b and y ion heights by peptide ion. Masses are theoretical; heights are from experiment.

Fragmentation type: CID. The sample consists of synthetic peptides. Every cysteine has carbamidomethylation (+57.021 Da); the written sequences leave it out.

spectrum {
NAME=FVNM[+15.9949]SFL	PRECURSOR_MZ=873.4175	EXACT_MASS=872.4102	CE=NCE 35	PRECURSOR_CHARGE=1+
361.1870  7 = b3;
508.2224  19 = b4;
513.2377  7 = y4;
595.2545  26 = b5;
627.2807  44 = y5;
726.3491  4 = y6;
742.3229  100 = b6
}

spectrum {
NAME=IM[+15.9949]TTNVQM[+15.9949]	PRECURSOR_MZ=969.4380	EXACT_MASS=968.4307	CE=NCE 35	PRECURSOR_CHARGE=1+
294.1118  8 = y2;
362.1744  2 = b3;
393.1802  6 = y3;
463.2221  2 = b4;
507.2232  15 = y4;
577.2650  19 = b5;
608.2708  12 = y5;
676.3334  100 = b6;
709.3185  39 = y6;
804.3920  60 = b7;
856.3539  3 = y7
}

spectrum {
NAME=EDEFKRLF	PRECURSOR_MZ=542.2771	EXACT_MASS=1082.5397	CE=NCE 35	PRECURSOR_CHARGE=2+
166.0863  12 = y1;
245.0768  11 = b2;
279.1703  12 = y2;
282.1868  4 = y4^2;
355.7210  89 = y5^2;
374.1194  16 = b3;
403.1956  9 = b6^2;
420.2423  73 = y6^2;
435.2714  73 = y3;
459.7376  77 = b7^2;
477.7558  100 = y7^2;
521.1878  5 = b4;
563.3664  66 = y4;
710.4348  70 = y5;
805.3839  9 = b6;
839.4774  16 = y6;
918.4680  14 = b7
}

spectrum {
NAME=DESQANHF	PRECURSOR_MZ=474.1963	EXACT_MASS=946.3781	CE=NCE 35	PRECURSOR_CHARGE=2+
166.0863  7 = y1;
245.0768  50 = b2;
303.1452  7 = y2;
332.1089  10 = b3;
352.1616  9 = y6^2;
391.6568  21 = b7^2;
417.1881  36 = y3;
460.1674  18 = b4;
488.2252  28 = y4;
531.2045  12 = b5;
616.2838  17 = y5;
645.2474  5 = b6;
703.3158  100 = y6;
782.3064  6 = b7
}